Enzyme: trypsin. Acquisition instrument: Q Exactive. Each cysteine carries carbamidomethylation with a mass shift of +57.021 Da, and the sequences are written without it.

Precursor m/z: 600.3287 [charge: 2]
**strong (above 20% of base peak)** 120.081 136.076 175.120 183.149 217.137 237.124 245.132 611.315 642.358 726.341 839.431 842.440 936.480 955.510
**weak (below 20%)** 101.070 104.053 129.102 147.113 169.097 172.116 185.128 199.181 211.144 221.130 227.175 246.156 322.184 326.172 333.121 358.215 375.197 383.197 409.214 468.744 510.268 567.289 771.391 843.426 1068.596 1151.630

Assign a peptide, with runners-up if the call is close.
MLLAEPAVEAR (prob. 0.99)

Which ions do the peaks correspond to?
* 936.480 = b9-H2O
* 217.137 = a2
* 642.358 = y6
* 842.440 = y8
* 245.132 = b2
* 955.510 = y9
* 175.120 = y1
* 246.156 = y2
* 104.053 = M immonium
* 771.391 = y7
* 185.128 = int. LA
* 1068.596 = y10
* 169.097 = int. PA
* 227.175 = int. LL
* 358.215 = b3
* 199.181 = int. LL-CO
* 375.197 = y3

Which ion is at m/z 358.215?
m/z 358.215, ion b3, the first 3 residues (MLL), charge 1+.

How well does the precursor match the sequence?
The calculated value is m/z 600.3263, and the resulting error is +4.0 ppm.

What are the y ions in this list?
y1, y2, y3, y6, y7, y8, y9 and y10.

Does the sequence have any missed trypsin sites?
No missed sites.